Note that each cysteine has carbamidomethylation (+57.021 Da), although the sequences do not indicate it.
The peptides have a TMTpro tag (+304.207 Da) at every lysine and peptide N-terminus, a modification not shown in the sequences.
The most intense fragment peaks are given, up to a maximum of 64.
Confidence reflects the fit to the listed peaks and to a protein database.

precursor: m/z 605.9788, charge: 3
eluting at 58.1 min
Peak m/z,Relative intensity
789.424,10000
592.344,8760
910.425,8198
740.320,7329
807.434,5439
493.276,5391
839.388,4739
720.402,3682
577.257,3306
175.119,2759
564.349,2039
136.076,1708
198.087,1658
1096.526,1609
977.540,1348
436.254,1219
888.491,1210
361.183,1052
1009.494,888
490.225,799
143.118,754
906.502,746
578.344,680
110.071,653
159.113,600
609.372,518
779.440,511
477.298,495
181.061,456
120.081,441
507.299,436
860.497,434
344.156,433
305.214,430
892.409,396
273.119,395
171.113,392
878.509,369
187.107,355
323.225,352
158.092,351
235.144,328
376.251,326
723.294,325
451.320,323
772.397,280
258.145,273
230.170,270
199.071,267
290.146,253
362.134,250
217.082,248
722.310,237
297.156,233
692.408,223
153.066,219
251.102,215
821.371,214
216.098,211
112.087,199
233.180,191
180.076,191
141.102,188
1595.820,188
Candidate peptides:
#1 MGVQSVAVYSEADR: confident, 99%
PTMs: only the fixed ones; Calculated mass: 1814.9157 Da; Matched intensity: 92%; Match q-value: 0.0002; Protein match: Methylcrotonoyl-CoA carboxylase subunit alpha, mitochondrial (Mccc1, Q5I0C3); Residues whose order the peaks leave open: none
Fragment assignments: 789.424 -> b5-18 | 592.344 -> b3 | 910.425 -> y8 | 740.320 -> y6 | 807.434 -> b5 | 493.276 -> b2 | 839.388 -> y7 | 720.402 -> b4 | 577.257 -> y5 | 175.119 -> y1 | 564.349 -> a3 | 136.076 -> imm. Y | 198.087 -> internal-QS-18 | 1096.526 -> y10 | 977.540 -> b7 | 436.254 -> b1 | 888.491 -> b6-18 | 361.183 -> y3 | 1009.494 -> y9 | 490.225 -> y4 | 143.118 -> internal-VA-28 | 906.502 -> b6 | 159.113 -> internal-SV-28 | 779.440 -> a5 | 344.156 -> y3-17 | 305.214 -> cleaved tag | 892.409 -> y8-18 | 273.119 -> y2-17 | 171.113 -> internal-VA | 878.509 -> a6 | 187.107 -> internal-SV | 158.092 -> y1-17 | 723.294 -> y6-17 | 258.145 -> internal-SVA | 199.071 -> internal-SE-18 | 290.146 -> y2 | 217.082 -> internal-SE | 722.310 -> y6-18 | 692.408 -> a4 | 251.102 -> internal-YS | 821.371 -> y7-18 | 216.098 -> internal-QS | 112.087 -> imm. R-17

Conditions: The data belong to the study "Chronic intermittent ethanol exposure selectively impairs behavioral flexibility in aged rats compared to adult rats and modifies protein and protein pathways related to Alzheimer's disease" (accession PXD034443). Material from Rattus norvegicus was analysed. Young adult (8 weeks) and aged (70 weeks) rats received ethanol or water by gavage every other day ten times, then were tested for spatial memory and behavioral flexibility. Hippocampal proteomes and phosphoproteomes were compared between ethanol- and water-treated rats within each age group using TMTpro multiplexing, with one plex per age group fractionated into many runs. Sample details: material: hippocampus; time: aged (70 weeks old at start); tmt mix: ethanol gavage and water gavage rats; fraction: 23. Digest: trypsin. Measured on Q Exactive HF.